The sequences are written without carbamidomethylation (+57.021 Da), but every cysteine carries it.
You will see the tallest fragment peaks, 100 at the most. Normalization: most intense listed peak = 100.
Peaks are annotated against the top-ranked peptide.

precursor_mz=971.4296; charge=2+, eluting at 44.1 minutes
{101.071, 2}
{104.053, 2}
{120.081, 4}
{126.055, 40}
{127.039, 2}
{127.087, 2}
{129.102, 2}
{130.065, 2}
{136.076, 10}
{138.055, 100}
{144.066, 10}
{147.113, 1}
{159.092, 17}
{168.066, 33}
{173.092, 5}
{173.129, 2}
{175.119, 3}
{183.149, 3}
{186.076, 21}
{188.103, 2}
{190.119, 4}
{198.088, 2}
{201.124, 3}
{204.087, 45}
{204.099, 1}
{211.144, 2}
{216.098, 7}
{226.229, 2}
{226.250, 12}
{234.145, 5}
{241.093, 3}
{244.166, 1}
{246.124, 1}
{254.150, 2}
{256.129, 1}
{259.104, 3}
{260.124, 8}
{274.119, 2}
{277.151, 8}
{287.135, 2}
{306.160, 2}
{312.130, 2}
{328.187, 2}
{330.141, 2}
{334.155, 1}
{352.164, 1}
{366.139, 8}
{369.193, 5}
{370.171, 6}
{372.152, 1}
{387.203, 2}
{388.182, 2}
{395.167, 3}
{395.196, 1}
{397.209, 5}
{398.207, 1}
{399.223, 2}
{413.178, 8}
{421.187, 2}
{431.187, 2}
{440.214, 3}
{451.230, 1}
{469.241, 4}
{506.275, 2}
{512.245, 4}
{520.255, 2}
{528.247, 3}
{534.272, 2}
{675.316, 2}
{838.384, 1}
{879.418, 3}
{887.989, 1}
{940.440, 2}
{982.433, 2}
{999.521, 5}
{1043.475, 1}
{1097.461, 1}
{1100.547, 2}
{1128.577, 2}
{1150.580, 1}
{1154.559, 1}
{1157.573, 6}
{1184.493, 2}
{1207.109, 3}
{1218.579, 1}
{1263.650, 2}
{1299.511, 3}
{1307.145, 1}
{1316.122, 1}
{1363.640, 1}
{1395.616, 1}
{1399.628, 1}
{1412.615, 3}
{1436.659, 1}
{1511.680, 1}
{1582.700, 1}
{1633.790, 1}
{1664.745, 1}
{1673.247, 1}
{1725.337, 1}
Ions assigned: 147.113 y1, 234.145 y2, 397.209 y3, 528.247 y4, 675.316 y5, 838.384 y6, 982.433 y8, 1097.461 y9, 1184.493 y10, 1299.511 y11, 1412.615 y12, 1511.680 y13, 259.104 b2, 330.141 b3, 431.187 b4, 129.102 y1-H2O, 241.093 b2-H2O, 312.130 b3-H2O, 413.178 b4-H2O, 512.245 b5-H2O, 104.053 imm. M, 120.081 imm. F, 136.076 imm. Y
Proposed peptides:
1. [Carbamyl]-NTATVLDSDGSYFMYSK (0.40)

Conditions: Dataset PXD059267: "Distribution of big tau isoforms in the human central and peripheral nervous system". The sample material stems from Homo sapiens. Tissue homogenates; tau immunoprecipitated with antibody cocktail, reduced/alkylated, on-bead trypsin digestion, HLB desalting; nanoLC C18 (HSS T3) 55 min gradient on Orbitrap Exploris 480, positive mode DDA with HCD. Digestion was done with trypsin. Data were collected with HCD fragmentation on Orbitrap Exploris 480.